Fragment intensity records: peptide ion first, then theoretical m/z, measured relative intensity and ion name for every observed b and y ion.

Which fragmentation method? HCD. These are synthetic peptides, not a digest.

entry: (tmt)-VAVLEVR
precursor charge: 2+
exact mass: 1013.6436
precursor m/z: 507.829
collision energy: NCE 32
[175.119, 26] y1, [274.187, 100] y2, [329.239, 13] b1, [400.276, 9] b2, [499.344, 22] b3,
[516.314, 2] y4, [612.428, 23] b4, [615.382, 3] y5, [686.420, 18] y6, [741.471, 88] b5,
[840.539, 10] b6

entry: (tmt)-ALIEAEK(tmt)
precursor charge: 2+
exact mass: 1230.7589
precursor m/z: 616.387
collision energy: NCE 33
[301.207, 97] b1, [376.276, 60] y1, [414.291, 100] b2, [505.318, 29] y2, [527.375, 70] b3,
[576.355, 70] y3, [656.418, 71] b4, [705.398, 87] y4, [727.455, 29] b5, [818.482, 64] y5,
[856.498, 33] b6, [931.566, 54] y6

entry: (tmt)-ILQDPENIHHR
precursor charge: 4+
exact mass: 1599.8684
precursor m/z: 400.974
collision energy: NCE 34
[156.593, 1] y2^2, [175.119, 31] y1, [225.122, 8] y3^2, [281.664, 2] y4^2, [301.491, 23] y7^3,
[312.178, 31] y2, [338.686, 9] y5^2, [343.254, 100] b1, [403.207, 9] y6^2, [449.237, 22] y3,
[451.733, 42] y7^2, [456.338, 47] b2, [509.247, 3] y8^2, [562.321, 5] y4, [584.397, 6] b3,
[676.364, 11] y5, [699.424, 3] b4, [805.406, 8] y6, [902.459, 1] y7

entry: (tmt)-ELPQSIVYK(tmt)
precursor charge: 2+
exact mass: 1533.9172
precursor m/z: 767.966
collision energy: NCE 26
[359.213, 34] b1, [376.276, 16] y1, [472.297, 97] b2, [532.321, 4] y7^2, [539.339, 28] y2,
[588.863, 6] y8^2, [638.407, 22] y3, [697.408, 4] b4, [751.492, 4] y4, [838.524, 5] y5,
[897.524, 13] b6, [996.593, 20] b7, [1063.635, 100] y7, [1159.656, 11] b8, [1176.719, 24] y8

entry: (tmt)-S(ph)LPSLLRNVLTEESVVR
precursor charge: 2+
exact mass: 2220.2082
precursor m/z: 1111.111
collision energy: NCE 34
[175.119, 100] y1, [274.187, 10] y2, [373.256, 8] y3, [397.169, 6] b1, [460.288, 71] y4,
[589.330, 41] y5, [707.904, 3] y12^2, [718.373, 5] y6, [764.446, 5] y13^2, [819.421, 8] y7,
[856.489, 66] y15^2, [913.031, 60] y16^2, [932.505, 7] y8, [1145.616, 11] y10

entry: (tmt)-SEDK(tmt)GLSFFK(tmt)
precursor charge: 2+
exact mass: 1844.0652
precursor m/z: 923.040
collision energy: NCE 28
[317.202, 8] b1, [376.276, 40] y1, [446.245, 11] b2, [523.344, 26] y2, [544.821, 4] b6^2,
[561.272, 58] b3, [588.337, 6] b7^2, [642.908, 100] y7^2, [661.871, 7] b8^2, [670.413, 16] y3,
[700.421, 19] y8^2, [735.406, 7] b9^2, [757.445, 27] y4, [764.942, 9] y9^2, [870.529, 7] y5,
[918.530, 18] b4, [927.550, 28] y6, [975.551, 14] b5, [1088.635, 21] b6, [1175.667, 16] b7,
[1284.808, 36] y7, [1322.736, 17] b8, [1399.835, 8] y8, [1469.804, 15] b9, [1528.878, 4] y9

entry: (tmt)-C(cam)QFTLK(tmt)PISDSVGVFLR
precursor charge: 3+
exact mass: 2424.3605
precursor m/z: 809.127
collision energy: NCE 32
[175.119, 17] y1, [618.862, 100] b6^2, [777.462, 50] y7, [824.960, 50] b10^2, [946.521, 17] b13^2,
[996.055, 17] b14^2, [1189.658, 50] y11

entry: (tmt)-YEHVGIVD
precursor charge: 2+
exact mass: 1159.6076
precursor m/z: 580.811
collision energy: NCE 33
[233.113, 9] y2, [379.705, 13] b4^2, [408.216, 100] b5^2, [464.758, 41] b6^2, [514.292, 11] b7^2,
[522.276, 6] b2, [659.335, 21] b3, [758.403, 6] b4, [815.425, 8] b5, [928.509, 3] b6

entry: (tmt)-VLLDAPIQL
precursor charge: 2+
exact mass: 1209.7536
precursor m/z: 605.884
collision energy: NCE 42
[132.102, 6] y1, [260.160, 5] y2, [329.239, 22] b1, [442.323, 24] b2, [555.407, 12] b3,
[670.434, 100] b4, [741.471, 67] b5, [838.524, 7] b6, [951.608, 3] b7